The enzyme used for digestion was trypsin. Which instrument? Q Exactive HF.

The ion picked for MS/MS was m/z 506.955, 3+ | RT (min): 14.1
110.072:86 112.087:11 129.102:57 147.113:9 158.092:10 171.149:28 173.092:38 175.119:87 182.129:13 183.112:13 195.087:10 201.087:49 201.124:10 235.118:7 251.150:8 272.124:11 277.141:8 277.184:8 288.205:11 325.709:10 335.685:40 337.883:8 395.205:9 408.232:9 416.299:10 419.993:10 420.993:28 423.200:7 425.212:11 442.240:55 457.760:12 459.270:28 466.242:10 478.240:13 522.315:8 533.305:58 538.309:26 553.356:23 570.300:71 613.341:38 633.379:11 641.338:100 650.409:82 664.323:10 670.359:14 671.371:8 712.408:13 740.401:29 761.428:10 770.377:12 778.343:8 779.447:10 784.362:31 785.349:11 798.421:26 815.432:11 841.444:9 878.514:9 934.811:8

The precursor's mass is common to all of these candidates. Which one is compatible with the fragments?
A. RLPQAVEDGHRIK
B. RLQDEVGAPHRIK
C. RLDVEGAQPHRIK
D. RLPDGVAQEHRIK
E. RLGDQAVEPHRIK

Choose E, RLGDQAVEPHRIK. Matched b and y ion counts: 4 for A, 7 for B, 9 for C, 4 for D and 12 for E.

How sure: confident
Marked peaks:
y1: 147.113
y3: 416.299
y4: 553.356
y4^2: 277.184
y5: 650.409
y5^2: 325.709
y6: 779.447
y7: 878.514
b4: 442.240
b5: 570.300
b6: 641.338
b7: 740.401
y1-H2O: 129.102
y5-NH3: 633.379
y6-H2O: 761.428
b4-NH3: 425.212
b5-NH3^2: 277.141
a6: 613.341
a7: 712.408
Imm-H: 110.072
Imm-R-NH3: 112.087